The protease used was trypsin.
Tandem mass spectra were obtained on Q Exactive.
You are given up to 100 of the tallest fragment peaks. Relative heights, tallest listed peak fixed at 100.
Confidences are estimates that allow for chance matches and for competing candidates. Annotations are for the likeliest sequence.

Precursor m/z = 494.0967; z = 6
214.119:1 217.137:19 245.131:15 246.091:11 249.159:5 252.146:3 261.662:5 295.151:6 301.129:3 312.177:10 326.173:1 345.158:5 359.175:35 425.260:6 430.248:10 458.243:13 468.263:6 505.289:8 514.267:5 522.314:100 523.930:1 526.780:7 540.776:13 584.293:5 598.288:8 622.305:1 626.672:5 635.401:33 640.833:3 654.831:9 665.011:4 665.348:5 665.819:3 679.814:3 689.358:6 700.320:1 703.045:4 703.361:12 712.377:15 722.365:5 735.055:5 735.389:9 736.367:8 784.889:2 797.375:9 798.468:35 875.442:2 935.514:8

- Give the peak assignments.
  214.12 → internal-NV
217.14 → a2
245.13 → b2
246.09 → internal-MN
261.66 → y4++
295.15 → y2-NH3
301.13 → internal-HY
312.18 → y2
326.17 → internal-PID
345.16 → internal-MNV
359.18 → b3
425.26 → y3
430.25 → a4
458.24 → b4
468.26 → y7++
505.29 → y4-NH3
522.31 → y4
626.67 → y15+++
635.40 → y5
665.01 → y16+++
665.35 → y16+++ 13C
735.06 → y18+++
735.39 → y18+++ 13C
798.47 → y6
935.51 → y7

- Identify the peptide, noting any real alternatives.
  1) IMNVLGEPIDERGEIKTEHYLPIHR: almost certain, 99%

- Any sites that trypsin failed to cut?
  Count: 2. Location: after R12 and K16.

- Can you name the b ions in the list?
  b2, b3 and b4.